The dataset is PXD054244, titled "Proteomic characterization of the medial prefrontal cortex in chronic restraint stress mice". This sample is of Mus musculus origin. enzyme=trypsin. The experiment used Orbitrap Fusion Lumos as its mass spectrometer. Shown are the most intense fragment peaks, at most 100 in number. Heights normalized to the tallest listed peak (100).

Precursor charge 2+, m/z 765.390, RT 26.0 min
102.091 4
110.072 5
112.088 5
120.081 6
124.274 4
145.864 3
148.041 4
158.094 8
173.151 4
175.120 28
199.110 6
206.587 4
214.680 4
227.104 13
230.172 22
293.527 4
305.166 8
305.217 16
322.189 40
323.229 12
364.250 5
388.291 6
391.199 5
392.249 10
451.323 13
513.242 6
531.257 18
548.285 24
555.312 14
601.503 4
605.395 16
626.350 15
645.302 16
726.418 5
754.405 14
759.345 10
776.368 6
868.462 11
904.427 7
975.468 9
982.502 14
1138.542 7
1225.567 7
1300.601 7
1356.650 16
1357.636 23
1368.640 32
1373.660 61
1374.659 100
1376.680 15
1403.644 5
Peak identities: 112.09 Imm-R-NH3, 120.08 Imm-F, 158.09 y1-NH3, 175.12 y1, 305.17 y2-NH3, 305.22 whole tag, 322.19 y2, 364.25 a1, 392.25 b1, 531.26 y4-NH3, 548.29 y4, 555.31 b2, 626.35 b3, 645.30 y5-NH3, 726.42 a4, 754.41 b4, 759.35 y6-NH3, 776.37 y6, 868.46 b5, 904.43 y7, 975.47 y8, 982.50 b6, 1138.54 y9
Potential peptides:
1. [+304.2071]-SYAQNNPEFR [99%]
Modifications: a TMTpro tag on the N-terminus
Bond coverage: 8 of 9
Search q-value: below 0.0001
Measured neutral mass: 1528.765 Da
Order not fixed by the main ion series: P7-E8